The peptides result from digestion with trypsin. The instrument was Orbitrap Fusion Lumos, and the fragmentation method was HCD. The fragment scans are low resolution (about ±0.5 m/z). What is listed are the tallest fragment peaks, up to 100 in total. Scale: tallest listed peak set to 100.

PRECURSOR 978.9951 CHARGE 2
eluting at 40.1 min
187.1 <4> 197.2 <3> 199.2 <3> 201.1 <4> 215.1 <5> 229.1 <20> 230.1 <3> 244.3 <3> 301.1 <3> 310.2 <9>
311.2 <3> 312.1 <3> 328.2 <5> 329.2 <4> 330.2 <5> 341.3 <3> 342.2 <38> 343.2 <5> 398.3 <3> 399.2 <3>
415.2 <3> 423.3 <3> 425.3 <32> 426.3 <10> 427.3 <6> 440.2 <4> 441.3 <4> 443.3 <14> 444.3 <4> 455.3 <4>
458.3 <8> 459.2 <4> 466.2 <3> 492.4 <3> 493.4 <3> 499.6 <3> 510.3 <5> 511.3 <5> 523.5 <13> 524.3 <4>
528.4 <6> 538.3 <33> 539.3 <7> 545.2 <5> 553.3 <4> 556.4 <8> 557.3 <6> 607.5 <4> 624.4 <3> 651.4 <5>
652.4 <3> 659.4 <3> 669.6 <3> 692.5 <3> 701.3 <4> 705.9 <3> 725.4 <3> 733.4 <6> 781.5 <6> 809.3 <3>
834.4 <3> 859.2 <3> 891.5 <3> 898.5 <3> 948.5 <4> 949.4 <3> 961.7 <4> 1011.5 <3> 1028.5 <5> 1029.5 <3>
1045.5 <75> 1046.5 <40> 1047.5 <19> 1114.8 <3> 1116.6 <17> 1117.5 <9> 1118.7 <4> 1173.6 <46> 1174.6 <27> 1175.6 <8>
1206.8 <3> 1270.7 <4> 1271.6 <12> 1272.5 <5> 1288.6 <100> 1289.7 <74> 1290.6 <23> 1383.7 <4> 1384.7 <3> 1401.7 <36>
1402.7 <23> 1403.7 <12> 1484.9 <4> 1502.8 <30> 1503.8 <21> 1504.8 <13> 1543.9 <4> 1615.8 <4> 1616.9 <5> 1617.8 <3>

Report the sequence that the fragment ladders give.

Precursor: m/z 978.9951; charge: 2+; neutral mass: 1955.976 Da.

The y series is read from the C-terminus and starts from water plus a proton (19.018):
y 458.3: +439.3 = an open gap
y 545.2: +86.9 = S
y 733.4: +188.2 = a gap that fits G + M, or S + T (order open)
y 834.4: +101.0 = T
y 891.5: +57.1 = G
y 948.5: +57.0 = G
y 1045.5: +97.0 = P
y 1116.6: +71.1 = A
y 1173.6: +57.0 = G
y 1288.6: +115.0 = D
y 1401.7: +113.1 = L/I
y 1502.8: +101.1 = T
y 1615.8: +113.0 = L/I
MH+ exceeds the last y ion by 341.2, corresponding to an open gap

b series, reading in from the N-terminus, initial value a proton (1.007):
b2 229.1: +228.1 = a gap that fits D + L/I, or E + V, or M + P, or N + N (order open)
b3 342.2: +113.1 = L/I
b4 455.3: +113.1 = L/I
b5 556.4: +101.1 = T

These singly charged ions give only part of the sequence: [228.1]LLTLDGAPGGT[188.2]S[439.3]. Any L could be I.

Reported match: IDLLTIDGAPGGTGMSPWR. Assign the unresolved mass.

Gap 228.1 -> ID (228.111)
Gap 188.2 -> GM (188.062)
Gap 439.3 -> PWR (439.233)
Whole peptide: calculated 1955.977 Da, measured 1955.976.

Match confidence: 0.99
Assigned peaks: {"201.1": "a(2)", "229.1": "b(2)", "342.2": "b(3)", "440.2": "y(3)-18", "455.3": "b(4)", "458.3": "y(3)", "523.5": "y(10)^2+", "538.3": "b(5)-18", "539.3": "b(5)-18 isotope", "545.2": "y(4)", "556.4": "b(5)", "651.4": "b(6)-18", "701.3": "y(14)^2+", "733.4": "y(6)", "834.4": "y(7)", "891.5": "y(8)", "948.5": "y(9)", "949.4": "y(9) isotope", "1028.5": "y(10)-17", "1029.5": "y(10)-17 isotope", "1045.5": "y(10)", "1046.5": "y(10) isotope", "1116.6": "y(11)", "1117.5": "y(11) isotope", "1173.6": "y(12)", "1174.6": "y(12) isotope", "1271.6": "y(13)-17", "1272.5": "y(13)-17 isotope", "1288.6": "y(13)", "1289.7": "y(13) isotope", "1383.7": "y(14)-18", "1401.7": "y(14)", "1402.7": "y(14) isotope", "1502.8": "y(15)", "1503.8": "y(15) isotope", "1615.8": "y(16)", "1616.9": "y(16) isotope"}